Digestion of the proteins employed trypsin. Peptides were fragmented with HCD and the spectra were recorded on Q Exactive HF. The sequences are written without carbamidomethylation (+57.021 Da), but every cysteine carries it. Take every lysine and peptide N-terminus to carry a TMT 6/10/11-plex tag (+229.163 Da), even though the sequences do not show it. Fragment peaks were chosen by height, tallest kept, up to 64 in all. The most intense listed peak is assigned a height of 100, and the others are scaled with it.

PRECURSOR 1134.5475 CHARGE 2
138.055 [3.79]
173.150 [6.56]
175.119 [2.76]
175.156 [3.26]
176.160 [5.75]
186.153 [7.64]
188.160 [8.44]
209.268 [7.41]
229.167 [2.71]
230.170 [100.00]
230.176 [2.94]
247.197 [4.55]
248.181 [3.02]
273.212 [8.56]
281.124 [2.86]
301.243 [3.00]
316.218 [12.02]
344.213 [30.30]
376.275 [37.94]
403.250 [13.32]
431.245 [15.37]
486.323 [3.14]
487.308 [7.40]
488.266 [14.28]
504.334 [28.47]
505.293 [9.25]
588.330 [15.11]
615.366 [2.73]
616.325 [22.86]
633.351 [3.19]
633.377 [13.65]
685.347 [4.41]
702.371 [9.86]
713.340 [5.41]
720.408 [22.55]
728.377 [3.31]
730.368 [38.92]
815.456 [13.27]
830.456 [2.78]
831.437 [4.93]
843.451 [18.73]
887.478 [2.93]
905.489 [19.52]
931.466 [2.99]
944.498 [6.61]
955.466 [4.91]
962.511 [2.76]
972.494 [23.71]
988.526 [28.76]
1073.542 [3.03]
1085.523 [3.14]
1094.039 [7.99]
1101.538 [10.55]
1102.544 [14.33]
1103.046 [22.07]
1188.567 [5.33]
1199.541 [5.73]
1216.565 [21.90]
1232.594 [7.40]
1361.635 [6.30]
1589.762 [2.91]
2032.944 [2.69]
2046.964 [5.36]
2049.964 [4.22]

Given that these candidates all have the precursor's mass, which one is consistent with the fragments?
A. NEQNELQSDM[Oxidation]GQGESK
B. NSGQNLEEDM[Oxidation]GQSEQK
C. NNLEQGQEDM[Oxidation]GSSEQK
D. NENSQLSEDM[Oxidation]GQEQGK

NSGQNLEEDM[Oxidation]GQSEQK, listed as B. Count the b and y ions that match: 3 for A, 14 for B, 5 for C and 2 for D.

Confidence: confident, 99%
Assignments:
* 230.170 = cleaved tag
* 316.218 = a1+
* 344.213 = b1+
* 376.275 = y1+
* 403.250 = a2+
* 431.245 = b2+
* 486.323 = y2-H2O+
* 487.308 = y2-NH3+
* 488.266 = b3+
* 504.334 = y2+
* 588.330 = a4+
* 615.366 = y3-H2O+
* 616.325 = b4+
* 633.377 = y3+
* 702.371 = a5+
* 713.340 = b5-NH3+
* 720.408 = y4+
* 730.368 = b5+
* 815.456 = a6+
* 830.456 = y5-H2O+
* 831.437 = y5-NH3+
* 843.451 = b6+
* 887.478 = y6-H2O+
* 905.489 = y6+
* 944.498 = a7+
* 955.466 = b7-NH3+
* 972.494 = b7+
* 988.526 = y7-CH4SO+
* 1073.542 = a8+
* 1101.538 = b8+
* 1102.544 = p-CH4SO++
* 1103.046 = p-CH4SO++ 13C
* 1188.567 = a9+
* 1199.541 = b9-NH3+
* 1216.565 = b9+
* 1232.594 = y9-CH4SO+
* 1361.635 = y10-CH4SO+